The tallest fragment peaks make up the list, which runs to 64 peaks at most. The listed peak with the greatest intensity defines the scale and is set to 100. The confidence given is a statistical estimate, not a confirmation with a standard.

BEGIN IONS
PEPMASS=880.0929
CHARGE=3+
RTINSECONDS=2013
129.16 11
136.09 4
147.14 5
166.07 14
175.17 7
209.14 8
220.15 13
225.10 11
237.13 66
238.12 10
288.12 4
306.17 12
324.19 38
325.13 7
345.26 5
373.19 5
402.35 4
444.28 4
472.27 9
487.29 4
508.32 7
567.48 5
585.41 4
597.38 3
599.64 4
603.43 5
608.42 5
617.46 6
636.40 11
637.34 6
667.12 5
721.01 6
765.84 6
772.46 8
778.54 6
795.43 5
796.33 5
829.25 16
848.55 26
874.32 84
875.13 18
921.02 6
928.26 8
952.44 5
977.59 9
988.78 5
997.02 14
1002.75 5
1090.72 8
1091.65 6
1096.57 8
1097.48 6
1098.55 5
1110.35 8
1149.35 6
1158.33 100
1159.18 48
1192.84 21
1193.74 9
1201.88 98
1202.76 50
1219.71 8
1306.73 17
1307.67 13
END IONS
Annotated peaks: y1 175.17, y3 345.26, y7 848.55, y8 977.59, y9 1090.72, y10 1219.71, y11 1306.73, y16^2 952.44, y21^2 1158.33, y22^2 1201.88, b2 237.13, b3 324.19, b11 1096.57, b12^2 617.46, b13^2 667.12, y22-H2O^2 1192.84, b2-NH3 220.15, b3-H2O 306.17, a2 209.14, y5 or b7 636.40, precursor-H2O^3 874.32, Imm-Y 136.09, y9 M+1 1091.65, b11 M+1 1097.48, y11 M+1 1307.67
Top candidate: VHSPSGAVEECHVSELEPDKYAVR (prob. 0.99)
Share of listed intensity explained: 62%
Cleavages seen: 12 of 23
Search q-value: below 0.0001
Protein: Filamin-B (Flnb, Q80X90)
Location: 2323-2346
Protein's organism: Mus musculus
Measured neutral mass: 2637.257 Da
Stretches of unproven order: V1-H2, P4-V8, E9-C11, P18-Y21, A22-V23

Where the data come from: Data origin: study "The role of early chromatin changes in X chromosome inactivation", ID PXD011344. This sample is of Mus musculus origin. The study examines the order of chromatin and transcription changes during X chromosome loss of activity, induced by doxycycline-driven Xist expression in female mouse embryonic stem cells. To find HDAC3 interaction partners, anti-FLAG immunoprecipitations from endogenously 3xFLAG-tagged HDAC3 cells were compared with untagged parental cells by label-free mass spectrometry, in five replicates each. Conditions of this sample: strain: TX1072 female embryonic stem cell line or derived clone; material: embryonic stem cell nuclear extract; extract: anti-FLAG immunoprecipitation, on-bead digest. The peptides come from proteins digested with trypsin. The mass spectrometer used was Orbitrap Fusion, with HCD as the fragmentation method. Fragment masses are of low resolution, good to about 0.5 m/z.